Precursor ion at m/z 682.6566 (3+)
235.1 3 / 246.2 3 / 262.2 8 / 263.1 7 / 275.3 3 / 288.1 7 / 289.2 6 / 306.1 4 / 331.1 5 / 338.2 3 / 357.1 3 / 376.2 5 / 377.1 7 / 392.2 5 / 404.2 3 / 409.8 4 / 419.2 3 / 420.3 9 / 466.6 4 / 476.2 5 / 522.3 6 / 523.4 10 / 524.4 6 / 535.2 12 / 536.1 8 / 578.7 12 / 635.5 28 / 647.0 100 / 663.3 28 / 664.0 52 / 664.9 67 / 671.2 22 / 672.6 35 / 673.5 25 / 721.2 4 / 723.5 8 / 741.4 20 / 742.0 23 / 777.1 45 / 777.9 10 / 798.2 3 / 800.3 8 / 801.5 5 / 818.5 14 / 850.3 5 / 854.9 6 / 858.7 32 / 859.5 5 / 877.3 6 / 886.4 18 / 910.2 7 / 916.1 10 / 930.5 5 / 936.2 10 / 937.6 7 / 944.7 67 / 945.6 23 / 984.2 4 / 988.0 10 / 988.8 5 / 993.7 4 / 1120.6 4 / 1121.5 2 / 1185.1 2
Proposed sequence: ASGDYAIVISHNPDNDTTR
Estimated probability: 99%
PTMs: none
Formula: C85H132N26O33
Calculated mass: 2044.9450 Da
Matched intensity: 36%
Backbone bonds with an ion: 12 of 18
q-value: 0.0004
Neutral mass: 2044.948 Da
Stretches of unproven order: I7-V8, H11-N12, D14-D16, T17-R19
Interpreted peaks: 377.1 is y3; 721.2 is y6; 818.5 is y7; 409.8 is y7(2+); 535.2 is y9(2+); 578.7 is y10(2+); 635.5 is y11(2+); 741.4 is y13(2+); 777.1 is y14(2+); 858.7 is y15(2+); 916.1 is y16(2+); 944.7 is y17(2+); 988.0 is y18(2+); 331.1 is b4; 663.3 is b13(2+); 800.3 is y7-H2O; 476.2 is b5-H2O; 801.5 is y7-H2O 13C

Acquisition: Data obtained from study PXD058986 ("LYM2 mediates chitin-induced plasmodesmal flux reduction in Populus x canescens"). The origin of the sample is Populus tremula x Populus alba. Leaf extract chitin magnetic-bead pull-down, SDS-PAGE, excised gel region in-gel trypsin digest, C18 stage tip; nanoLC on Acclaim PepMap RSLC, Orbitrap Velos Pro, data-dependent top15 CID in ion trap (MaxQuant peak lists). Protease used: trypsin. Acquisition instrument: LTQ Orbitrap Velos. Low-resolution MS/MS; allow 0.5 m/z on fragment masses.